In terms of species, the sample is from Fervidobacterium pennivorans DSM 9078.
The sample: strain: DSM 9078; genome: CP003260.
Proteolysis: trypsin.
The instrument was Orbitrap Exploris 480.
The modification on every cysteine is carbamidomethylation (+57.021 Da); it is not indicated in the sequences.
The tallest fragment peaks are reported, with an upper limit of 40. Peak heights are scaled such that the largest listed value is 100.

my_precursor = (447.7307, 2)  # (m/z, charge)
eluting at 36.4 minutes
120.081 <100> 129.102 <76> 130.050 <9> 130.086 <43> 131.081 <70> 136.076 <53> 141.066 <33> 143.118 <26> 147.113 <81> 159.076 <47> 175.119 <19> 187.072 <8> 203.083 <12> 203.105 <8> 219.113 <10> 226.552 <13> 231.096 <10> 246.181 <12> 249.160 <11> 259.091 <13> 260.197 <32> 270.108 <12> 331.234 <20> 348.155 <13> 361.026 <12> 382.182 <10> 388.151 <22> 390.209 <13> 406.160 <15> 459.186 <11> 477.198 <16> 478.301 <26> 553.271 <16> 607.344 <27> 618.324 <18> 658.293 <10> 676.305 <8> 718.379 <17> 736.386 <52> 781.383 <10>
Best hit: GTEEFAIK
Probability: 99%
Modifications: none; Theoretical neutral mass: 893.4494 Da; Mass error: -2.9 ppm; Bond coverage: 6 of 7; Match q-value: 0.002; Source protein: Diguanylate cyclase (GGDEF) domain-containing protein (Ferpe_0784, H9UBK8); Organism: Fervidobacterium pennivorans; Observed mass: 893.447 Da; Order not shown by the fragments: G1-T2
Interpreted peaks: F immonium (120.081), y1-H2O (129.102), y1-NH3 (130.086), a2 (131.081), b2-H2O (141.066), y1 (147.113), b2 (159.076), FA internal (219.113), TE internal (231.096), EE internal (259.091), y2 (260.197), b3-H2O (270.108), y3 (331.234), EFA internal (348.155), EEF-H2O internal (388.151), EEF internal (406.160), EEFA internal (477.198), y4 (478.301), y5 (607.344), y6-H2O (718.379), y6 (736.386)